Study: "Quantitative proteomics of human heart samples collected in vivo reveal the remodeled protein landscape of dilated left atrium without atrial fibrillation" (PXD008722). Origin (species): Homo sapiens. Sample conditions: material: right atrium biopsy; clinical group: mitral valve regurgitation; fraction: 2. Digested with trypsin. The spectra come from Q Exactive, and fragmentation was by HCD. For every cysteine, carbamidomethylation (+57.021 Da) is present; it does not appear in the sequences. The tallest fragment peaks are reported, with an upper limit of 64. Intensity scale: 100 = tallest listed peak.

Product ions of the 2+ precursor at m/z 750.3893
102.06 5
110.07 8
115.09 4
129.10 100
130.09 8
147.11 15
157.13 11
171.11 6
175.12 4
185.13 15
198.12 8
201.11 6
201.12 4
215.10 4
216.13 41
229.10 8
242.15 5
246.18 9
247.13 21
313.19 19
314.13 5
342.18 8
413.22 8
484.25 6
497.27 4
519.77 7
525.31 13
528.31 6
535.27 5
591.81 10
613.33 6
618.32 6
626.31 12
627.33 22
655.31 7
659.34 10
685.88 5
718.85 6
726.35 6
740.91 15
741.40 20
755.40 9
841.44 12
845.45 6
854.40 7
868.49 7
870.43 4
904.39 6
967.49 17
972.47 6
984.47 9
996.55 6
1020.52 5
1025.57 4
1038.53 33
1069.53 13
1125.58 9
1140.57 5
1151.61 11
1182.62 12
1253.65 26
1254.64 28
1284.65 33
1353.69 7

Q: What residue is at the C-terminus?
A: That is aspartate (D).

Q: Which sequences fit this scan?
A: SKPSKPSEPMLALD
Estimated probability: 99%
Runners-up: none

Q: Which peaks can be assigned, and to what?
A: imm(E) = 102.06; b2-H2O+ = 198.12; b2+ = 216.13; y2+ = 247.13; b3+ = 313.19; internal PSE = 314.13; internal PML = 342.18; internal PMLA = 413.22; internal PSKPS = 497.27; b5+ = 528.31; b10++ = 535.27; b11++ = 591.81; b12-H2O++ = 618.32; internal PSKPSE = 626.31; b12++ = 627.33; internal PSEPML = 655.31; y6+ = 659.34; b8+ = 841.44; y9+ = 972.47; b10+ = 1069.53; b11+ = 1182.62; b12+ = 1253.65; y12+ = 1284.65